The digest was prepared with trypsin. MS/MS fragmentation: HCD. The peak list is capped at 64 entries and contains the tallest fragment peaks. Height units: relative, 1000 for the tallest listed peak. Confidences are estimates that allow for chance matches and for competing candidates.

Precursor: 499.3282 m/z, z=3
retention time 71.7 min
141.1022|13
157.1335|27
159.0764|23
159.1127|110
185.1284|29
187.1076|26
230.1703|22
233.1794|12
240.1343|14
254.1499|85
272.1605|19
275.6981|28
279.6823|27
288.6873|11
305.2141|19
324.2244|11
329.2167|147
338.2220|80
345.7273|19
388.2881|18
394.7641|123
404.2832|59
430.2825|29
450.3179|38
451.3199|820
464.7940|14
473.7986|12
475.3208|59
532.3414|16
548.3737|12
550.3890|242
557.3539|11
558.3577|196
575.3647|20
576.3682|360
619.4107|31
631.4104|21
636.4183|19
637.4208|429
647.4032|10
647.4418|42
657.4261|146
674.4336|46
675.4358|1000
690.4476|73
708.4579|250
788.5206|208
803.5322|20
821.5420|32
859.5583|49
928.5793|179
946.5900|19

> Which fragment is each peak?
- 157.1335: LA-28 internal
- 159.0764: AS internal
- 159.1127: SV-28 internal
- 185.1284: LA internal
- 187.1076: SV internal
- 254.1499: ATV-18 internal
- 272.1605: ATV internal
- 275.6981: y2^2+
- 305.2141: intact tag
- 345.7273: y4-18^2+
- 404.2832: b1
- 451.3199: y1
- 475.3208: b2
- 548.3737: a3
- 550.3890: y2
- 558.3577: b3-18
- 576.3682: b3
- 619.4107: y3-18
- 637.4208: y3
- 647.4418: a4
- 657.4261: b4-18
- 675.4358: b4
- 690.4476: y4-18
- 708.4579: y4
- 788.5206: b5
- 803.5322: y5-18
- 821.5420: y5
- 859.5583: b6
- 928.5793: b7-18
- 946.5900: b7

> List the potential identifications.
(tmtpro)-VATVLASVK(tmtpro)
Estimated probability: 99%

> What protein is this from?
Caskin-1 (Caskin1, Q6P9K8), residues 1042 to 1050.

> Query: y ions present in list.
y1, y2, y3, y4 and y5.

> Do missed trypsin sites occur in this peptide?
Missed cleavages: none.